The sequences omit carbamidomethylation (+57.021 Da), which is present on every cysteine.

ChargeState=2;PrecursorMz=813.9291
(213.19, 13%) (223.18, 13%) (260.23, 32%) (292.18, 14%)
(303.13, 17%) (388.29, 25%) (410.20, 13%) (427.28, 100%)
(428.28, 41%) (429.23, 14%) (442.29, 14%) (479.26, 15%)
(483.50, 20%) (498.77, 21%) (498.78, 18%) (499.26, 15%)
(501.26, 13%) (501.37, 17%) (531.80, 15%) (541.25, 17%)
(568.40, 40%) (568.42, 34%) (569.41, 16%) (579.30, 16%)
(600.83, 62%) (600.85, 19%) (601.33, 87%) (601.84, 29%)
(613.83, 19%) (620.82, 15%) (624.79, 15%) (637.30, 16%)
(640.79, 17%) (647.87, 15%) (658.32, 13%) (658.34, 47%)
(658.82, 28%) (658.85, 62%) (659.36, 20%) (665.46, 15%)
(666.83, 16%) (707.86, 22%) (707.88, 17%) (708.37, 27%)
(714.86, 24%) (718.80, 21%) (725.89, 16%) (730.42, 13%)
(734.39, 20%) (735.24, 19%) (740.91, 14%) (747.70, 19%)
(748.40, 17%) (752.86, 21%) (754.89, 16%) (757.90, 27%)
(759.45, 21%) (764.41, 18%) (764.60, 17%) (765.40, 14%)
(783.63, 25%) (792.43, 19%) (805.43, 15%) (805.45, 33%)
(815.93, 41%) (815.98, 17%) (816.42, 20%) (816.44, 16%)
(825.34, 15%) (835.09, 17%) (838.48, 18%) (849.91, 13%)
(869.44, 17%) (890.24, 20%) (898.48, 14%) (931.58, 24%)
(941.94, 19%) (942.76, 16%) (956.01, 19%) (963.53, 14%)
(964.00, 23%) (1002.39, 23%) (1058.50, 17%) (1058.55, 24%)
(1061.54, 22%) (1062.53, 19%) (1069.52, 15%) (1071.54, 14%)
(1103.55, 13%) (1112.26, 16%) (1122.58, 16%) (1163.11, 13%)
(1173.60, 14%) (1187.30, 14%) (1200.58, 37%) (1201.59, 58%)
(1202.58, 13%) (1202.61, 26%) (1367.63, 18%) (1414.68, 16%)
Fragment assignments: 213.19 [b2] | 260.23 [y2] | 388.29 [y3] | 427.28 [b4] | 501.37 [y4] | 600.83 [y10^2] | 658.34 [y11^2] | 869.44 [b8] | 1103.55 [y9] | 1200.58 [y10] | 1367.63 [b12] | 1414.68 [y12]
Assignment: LVVDPETDEQLQKL
Match probability: 99%
Calculated mass: 1625.8512 Da; Mass error: -4.7 ppm; Bond coverage: 8 of 13; Order not shown by the fragments: L1-V2, E6-D8, E9-Q10, K13-L14

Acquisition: Taxon: Homo sapiens. Sample conditions: material: neural retina; clinical group: healthy (no visual impairment). The peptides come from proteins digested with chymotrypsin. Measured on timsTOF Pro 2. Low-resolution MS/MS; allow 0.5 m/z on fragment masses.